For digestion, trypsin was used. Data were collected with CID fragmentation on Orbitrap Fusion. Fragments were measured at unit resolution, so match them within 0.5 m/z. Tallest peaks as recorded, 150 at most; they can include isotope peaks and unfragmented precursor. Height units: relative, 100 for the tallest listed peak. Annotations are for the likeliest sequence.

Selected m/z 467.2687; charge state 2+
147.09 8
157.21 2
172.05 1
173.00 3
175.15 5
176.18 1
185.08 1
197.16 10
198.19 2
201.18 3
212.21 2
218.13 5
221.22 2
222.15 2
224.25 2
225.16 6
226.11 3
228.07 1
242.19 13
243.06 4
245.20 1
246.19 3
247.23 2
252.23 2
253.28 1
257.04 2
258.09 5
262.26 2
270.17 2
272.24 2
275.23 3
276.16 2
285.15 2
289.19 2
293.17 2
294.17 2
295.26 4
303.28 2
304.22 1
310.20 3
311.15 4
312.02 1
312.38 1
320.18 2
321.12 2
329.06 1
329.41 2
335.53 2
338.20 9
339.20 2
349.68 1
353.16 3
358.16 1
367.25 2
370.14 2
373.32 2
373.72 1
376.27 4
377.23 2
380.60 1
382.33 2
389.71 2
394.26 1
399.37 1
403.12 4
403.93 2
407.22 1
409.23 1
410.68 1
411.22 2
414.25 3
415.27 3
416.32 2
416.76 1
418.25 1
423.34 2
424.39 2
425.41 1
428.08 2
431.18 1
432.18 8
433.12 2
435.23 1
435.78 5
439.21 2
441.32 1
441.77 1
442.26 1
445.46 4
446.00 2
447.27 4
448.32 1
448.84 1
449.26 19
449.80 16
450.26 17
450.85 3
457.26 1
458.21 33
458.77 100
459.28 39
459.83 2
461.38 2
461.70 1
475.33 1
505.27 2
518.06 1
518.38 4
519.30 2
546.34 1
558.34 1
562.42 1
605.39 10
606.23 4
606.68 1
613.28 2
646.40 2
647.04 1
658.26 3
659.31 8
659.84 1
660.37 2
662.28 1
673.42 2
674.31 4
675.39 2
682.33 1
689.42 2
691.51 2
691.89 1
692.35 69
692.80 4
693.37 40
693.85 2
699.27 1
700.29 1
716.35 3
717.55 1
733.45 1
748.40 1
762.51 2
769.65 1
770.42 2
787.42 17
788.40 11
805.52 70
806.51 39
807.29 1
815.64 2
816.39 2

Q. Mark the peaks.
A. 147.09 (y1 +K); 218.13 (y2 +A); 376.27 (y4 +SA); 447.27 (y5 +A); 518.38 (y6 +A); 605.39 (y7 +S); 692.35 (y8 +S); 805.52 (y9 +L); 242.19 (b2 +KL); 716.35 (b8); 787.42 (b9 +A); 201.18 (y2-NH3); 674.31 (y8-H2O); 225.16 (b2-NH3); 311.15 (b3-H2O); 458.21 (p-H2O++); 448.32 (y5 iso1); 519.30 (y6 iso1); 606.23 (y7 iso1); 675.39 (y8-H2O iso1); 806.51 (y9 iso1)

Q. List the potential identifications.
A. KLSSAASAAK
Certainty: high
Next best: none

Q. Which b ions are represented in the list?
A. b2, b8 and b9.